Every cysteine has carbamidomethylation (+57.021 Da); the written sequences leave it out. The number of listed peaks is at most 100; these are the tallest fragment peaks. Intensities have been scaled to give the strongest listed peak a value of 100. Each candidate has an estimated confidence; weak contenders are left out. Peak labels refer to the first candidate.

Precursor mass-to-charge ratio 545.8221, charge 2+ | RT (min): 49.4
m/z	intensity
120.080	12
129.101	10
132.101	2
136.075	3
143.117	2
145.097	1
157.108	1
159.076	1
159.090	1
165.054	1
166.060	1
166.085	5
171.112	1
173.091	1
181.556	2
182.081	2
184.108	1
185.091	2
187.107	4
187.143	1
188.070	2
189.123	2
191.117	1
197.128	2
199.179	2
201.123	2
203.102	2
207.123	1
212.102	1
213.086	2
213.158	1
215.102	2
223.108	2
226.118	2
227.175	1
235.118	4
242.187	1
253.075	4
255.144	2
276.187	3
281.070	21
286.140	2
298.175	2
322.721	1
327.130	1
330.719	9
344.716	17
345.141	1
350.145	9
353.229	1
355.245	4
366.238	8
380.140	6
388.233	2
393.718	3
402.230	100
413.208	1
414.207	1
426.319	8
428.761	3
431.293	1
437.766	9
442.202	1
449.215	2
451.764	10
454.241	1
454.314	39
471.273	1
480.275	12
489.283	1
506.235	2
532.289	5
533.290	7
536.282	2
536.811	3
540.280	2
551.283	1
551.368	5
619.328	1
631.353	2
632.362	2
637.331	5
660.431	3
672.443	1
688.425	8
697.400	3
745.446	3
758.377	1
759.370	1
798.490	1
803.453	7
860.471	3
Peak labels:
132.101,y1
189.123,y2
540.280,y5
637.331,y6
355.245,b3
454.314,b4
551.368,b5
276.187,b5²⁺
688.425,b6
344.716,b6²⁺
803.453,b7
402.230,b7²⁺
451.764,b8²⁺
480.275,b9²⁺
171.112,y2-H2O
393.718,b7-NH3²⁺
471.273,b9-H2O²⁺
426.319,a4
660.431,a6
536.811,prec-H2O²⁺
187.107,int(DV-CO)
197.128,int(VP)
207.123,int(PH-CO)
215.102,int(DV)
235.118,int(PH)
350.145,int(PHD)
449.215,int(VPHD)
506.235,int(PHDVG)
Suggested sequence: RVVVPHDVGL [very high, 99%]
Calculated monoisotopic mass: 1089.6295 Da; Intensity explained: 59%; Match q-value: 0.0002; Order not fixed by the main ion series: R1-V3

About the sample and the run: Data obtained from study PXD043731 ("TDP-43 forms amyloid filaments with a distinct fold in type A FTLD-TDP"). Derived from Homo sapiens. Proteolysis was carried out with chymotrypsin. Note that the data were acquired on Orbitrap Eclipse with HCD fragmentation.